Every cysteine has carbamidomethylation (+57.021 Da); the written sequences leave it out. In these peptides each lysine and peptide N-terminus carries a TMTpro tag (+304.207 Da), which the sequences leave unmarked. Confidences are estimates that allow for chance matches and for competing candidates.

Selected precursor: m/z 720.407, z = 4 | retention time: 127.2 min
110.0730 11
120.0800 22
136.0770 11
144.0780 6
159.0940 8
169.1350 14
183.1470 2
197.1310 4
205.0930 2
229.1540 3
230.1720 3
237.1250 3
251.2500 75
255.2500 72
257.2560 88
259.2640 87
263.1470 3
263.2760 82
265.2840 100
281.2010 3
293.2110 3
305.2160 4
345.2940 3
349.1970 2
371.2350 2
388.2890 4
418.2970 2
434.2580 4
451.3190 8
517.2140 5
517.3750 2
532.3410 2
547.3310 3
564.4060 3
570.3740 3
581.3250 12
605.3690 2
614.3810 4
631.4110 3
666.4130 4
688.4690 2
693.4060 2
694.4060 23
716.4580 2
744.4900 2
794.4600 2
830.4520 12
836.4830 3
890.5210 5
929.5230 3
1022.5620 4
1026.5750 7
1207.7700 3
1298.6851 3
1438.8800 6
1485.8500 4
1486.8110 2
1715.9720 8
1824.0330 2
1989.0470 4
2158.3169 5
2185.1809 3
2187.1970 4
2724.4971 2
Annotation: 694.4060 b3 | 120.0800 F immonium | 581.3250 b2 | 830.4520 y4 | 136.0770 Y immonium | 110.0730 H immonium | 451.3190 y1 | 1715.9720 b9 | 1026.5750 y6 | 890.5210 b5 | 1989.0470 y11 | 434.2580 b1 | 614.3810 y2 | 305.2160 whole tag | 666.4130 a3 | 929.5230 y5 | 2185.1809 y13
Best hit: EFLPVMFDKHPVSEYK
Confidence: 98%
PTMs: only the fixed ones | Cleavages seen: 10 of 15 | Measured neutral mass: 2877.599 Da

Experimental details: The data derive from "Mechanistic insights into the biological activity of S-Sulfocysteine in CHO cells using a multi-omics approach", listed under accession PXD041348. The sample was obtained from Cricetulus griseus. The sample: run type: fraction series; strain: CHO-K1 GS; material: cells; extract: tryptic peptides, high pH reversed-phase fraction; fraction: fraction 4. Protein digestion was performed with trypsin. Which instrument? timsTOF Pro.